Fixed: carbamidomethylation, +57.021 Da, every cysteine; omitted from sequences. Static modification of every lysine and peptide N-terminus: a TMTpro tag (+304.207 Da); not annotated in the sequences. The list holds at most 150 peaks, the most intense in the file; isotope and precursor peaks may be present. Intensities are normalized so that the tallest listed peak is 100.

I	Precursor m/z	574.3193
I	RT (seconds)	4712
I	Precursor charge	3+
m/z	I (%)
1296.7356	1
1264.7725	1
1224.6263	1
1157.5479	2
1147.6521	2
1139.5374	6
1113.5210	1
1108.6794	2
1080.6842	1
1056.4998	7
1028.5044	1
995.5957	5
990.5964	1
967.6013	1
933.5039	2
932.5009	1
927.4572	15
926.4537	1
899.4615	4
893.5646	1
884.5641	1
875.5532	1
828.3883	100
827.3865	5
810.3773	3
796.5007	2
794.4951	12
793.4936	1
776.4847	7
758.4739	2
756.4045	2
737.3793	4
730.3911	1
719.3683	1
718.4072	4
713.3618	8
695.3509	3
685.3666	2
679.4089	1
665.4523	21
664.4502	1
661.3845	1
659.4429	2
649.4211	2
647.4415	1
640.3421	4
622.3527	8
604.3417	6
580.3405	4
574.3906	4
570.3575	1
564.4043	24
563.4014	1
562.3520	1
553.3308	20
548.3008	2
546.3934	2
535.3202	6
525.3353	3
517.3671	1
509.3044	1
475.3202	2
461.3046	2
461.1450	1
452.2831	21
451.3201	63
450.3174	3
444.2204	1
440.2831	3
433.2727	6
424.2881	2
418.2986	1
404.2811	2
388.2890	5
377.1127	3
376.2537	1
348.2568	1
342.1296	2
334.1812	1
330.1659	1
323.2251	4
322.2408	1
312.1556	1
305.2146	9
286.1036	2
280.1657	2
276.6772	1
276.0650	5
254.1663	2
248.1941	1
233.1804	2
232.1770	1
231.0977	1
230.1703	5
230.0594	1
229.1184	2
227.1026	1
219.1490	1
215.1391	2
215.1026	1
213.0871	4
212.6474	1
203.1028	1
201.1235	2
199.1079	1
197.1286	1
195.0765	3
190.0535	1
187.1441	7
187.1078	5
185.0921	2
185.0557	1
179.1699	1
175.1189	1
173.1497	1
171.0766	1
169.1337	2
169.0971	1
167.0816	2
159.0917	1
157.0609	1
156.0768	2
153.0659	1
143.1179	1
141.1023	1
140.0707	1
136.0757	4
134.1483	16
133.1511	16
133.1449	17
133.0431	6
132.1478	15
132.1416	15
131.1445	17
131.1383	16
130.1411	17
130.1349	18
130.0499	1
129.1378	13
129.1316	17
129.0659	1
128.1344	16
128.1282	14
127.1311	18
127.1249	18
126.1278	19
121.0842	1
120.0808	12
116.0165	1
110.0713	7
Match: FTCDVETLK
Probability correct: 0.99
Modifications: only the fixed ones
Precursor mass error: -0.1 ppm
Share of listed intensity explained: 80%
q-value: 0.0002
Measured neutral mass: 1719.936 Da
Order not fixed by the main ion series: none
Marked peaks: 828.39 -> b4, 451.32 -> y1, 564.40 -> y2, 452.28 -> b1, 665.45 -> y3, 553.33 -> b2, 126.13 -> reporter ion, 127.12 -> reporter ion, 130.13 -> reporter ion, 127.13 -> reporter ion, 131.14 -> reporter ion, 133.14 -> reporter ion, 130.14 -> reporter ion, 129.13 -> reporter ion, 128.13 -> reporter ion, 131.14 -> reporter ion, 133.15 -> reporter ion, 134.15 -> reporter ion, 132.14 -> reporter ion, 132.15 -> reporter ion, 927.46 -> b5, 128.13 -> reporter ion, 129.14 -> reporter ion, 120.08 -> Imm-F, 794.50 -> y4, 305.21 -> tag ion, 713.36 -> b3, 187.14 -> TL-CO internal, 1056.50 -> b6, 776.48 -> y4-H2O, 535.32 -> b2-H2O, 133.04 -> Imm-C(cam), 1139.54 -> b7-H2O, 276.07 -> CD internal, 187.11 -> DV-CO internal, 213.09 -> ET-H2O internal, 899.46 -> a5, 377.11 -> TCD internal, 695.35 -> b3-H2O, 525.34 -> a2, 810.38 -> b4-H2O, 685.37 -> a3, 229.12 -> VE internal, 546.39 -> y2-H2O, 424.29 -> a1, 215.14 -> TL internal, 1157.55 -> b7, 201.12 -> VE-CO internal, 197.13 -> TL-H2O internal, 312.16 -> VET-H2O internal, 215.10 -> DV internal, 647.44 -> y3-H2O, 1028.50 -> a6, 231.10 -> ET internal, 330.17 -> VET internal, 121.08 -> Imm-F isotope, 203.10 -> ET-CO internal, 875.55 -> y5-H2O, 893.56 -> y5

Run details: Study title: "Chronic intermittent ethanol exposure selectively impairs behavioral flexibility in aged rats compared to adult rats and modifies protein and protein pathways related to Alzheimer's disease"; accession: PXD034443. Organism(s): Rattus norvegicus. Hippocampus homogenized in 8 M urea/HEPES by sonication, reduced with TCEP, alkylated with iodoacetamide, trypsin digested; TMTpro labelled, fractionated, phosphopeptides enriched for phospho runs; analysed on Q Exactive HF. Conditions of this sample: material: hippocampus; time: young adult (8 weeks old at start); tmt mix: ethanol gavage and water gavage rats; fraction: 3. Enzymatic digestion was performed using trypsin. Instrument used: Q Exactive HF.